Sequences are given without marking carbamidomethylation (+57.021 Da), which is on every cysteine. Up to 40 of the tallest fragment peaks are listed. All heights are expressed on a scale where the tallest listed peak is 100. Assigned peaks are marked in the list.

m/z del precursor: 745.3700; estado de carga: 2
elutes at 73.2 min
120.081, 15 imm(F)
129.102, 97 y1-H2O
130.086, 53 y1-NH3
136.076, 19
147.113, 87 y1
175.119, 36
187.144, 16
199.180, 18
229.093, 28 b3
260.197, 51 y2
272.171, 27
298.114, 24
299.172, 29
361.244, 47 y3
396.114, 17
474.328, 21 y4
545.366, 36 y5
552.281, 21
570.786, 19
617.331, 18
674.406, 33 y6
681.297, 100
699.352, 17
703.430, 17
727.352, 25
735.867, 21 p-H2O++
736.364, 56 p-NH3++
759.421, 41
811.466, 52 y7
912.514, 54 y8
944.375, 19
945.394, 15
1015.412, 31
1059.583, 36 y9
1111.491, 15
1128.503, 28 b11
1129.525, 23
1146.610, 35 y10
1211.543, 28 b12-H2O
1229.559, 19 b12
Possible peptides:
  GGNNSFTHEALTLK with an M+1 precursor (0.90)
Monoisotopic mass: 1487.7369 Da
Backbone bonds with an ion: 11 of 13
Organism: Homo sapiens

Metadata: organism=Homo sapiens. The sample: run type: fraction series; strain: HEK293; material: cells; dose: 250 µg peptide; fraction: 06. Cleavage enzyme: trypsin. Fragment ions were generated by HCD.